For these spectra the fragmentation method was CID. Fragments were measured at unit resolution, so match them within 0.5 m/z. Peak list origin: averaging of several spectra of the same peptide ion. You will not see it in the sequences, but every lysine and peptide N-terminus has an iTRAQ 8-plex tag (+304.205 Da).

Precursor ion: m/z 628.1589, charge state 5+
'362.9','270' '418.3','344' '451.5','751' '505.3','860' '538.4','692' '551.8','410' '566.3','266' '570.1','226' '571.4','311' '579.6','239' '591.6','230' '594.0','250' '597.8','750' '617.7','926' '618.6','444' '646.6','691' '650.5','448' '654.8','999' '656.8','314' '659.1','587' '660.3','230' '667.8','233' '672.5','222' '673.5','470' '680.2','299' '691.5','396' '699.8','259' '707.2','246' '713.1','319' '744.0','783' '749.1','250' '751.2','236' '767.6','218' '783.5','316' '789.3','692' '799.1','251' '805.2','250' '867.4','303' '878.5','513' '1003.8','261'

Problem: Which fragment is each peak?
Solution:
y3++: 362.9
b1+: 418.3
y1+: 451.5
b2+: 505.3
y2+: 538.4
y6++: 566.3
b11++: 680.2
y8++: 691.5
b12-H2O++: 699.8
y16+++: 713.1
y17+++: 751.2
y18+++: 789.3
b15++ or y21+++: 878.5
b17++: 1003.8

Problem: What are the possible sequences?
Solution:
  LSPGLNDTGISGIILLHPYFWSK [0.99]

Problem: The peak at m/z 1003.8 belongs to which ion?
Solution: The ion b17++ accounts for m/z 1003.8: the first 17 residues (LSPGLNDTGISGIILLH), charge 2+.

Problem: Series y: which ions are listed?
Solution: y1, y2, y3, y6, y8, y16, y17 and y18.